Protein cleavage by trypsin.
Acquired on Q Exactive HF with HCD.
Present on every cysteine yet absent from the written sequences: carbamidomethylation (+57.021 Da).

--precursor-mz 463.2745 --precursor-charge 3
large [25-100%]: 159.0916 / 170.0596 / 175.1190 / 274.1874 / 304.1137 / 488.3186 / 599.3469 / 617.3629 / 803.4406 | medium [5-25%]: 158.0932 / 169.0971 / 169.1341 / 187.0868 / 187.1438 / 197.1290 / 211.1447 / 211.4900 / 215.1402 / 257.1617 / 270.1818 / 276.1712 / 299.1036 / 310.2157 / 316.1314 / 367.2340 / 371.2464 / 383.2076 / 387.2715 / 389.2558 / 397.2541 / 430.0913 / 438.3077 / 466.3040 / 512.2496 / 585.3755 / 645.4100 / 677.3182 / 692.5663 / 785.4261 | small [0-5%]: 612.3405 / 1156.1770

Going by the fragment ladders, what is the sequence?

Converting the precursor at m/z 463.2745 (3+) to neutral mass gives 1386.802 Da.

y series from the C-terminal end, starting value H2O + H+ (19.018):
y1 175.1190: +156.1012 = R
y2 274.1874: +99.0684 = V
y3 387.2715: +113.0841 = L/I
y4 488.3186: +101.0471 = T
y5 617.3629: +129.0443 = E
y6 803.4406: +186.0777 = W
Whole peptide (MH+) minus the last y ion: 584.37 = a gap, left open

Here is the b series, read from the N-terminus and starting from a proton (1.007):
b2 276.1712: +275.1639 = possibly F + K (order not shown)
b3 389.2558: +113.0846 = L/I
b5 585.3755: +196.1197 = possibly P + V (order not shown)

What the steps support is <275.1639>L<196.1197>WETLVR; they leave the rest open. L stands for leucine or isoleucine, which have the same mass.

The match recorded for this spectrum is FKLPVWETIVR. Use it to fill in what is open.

275.1639 = FK (calculated 275.163)
196.1197 = PV (calculated 196.121)
Its calculated mass is 1386.802 Da, and the precursor gives 1386.802.

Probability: 0.99
Ions assigned: 158.0932: y1-NH3 | 159.0916: immonium W | 169.1341: internal PV-CO | 175.1190: y1 | 187.1438: internal TI-CO | 197.1290: internal PV | 211.1447: internal LP | 215.1402: internal TI | 257.1617: y2-NH3 | 274.1874: y2 | 276.1712: b2 | 316.1314: internal WE | 371.2464: b3-H2O | 383.2076: internal PVW | 387.2715: y3 | 389.2558: b3 | 438.3077: internal KLPV | 488.3186: y4 | 512.2496: internal PVWE | 585.3755: b5 | 599.3469: y5-H2O | 617.3629: y5 | 785.4261: y6-H2O | 803.4406: y6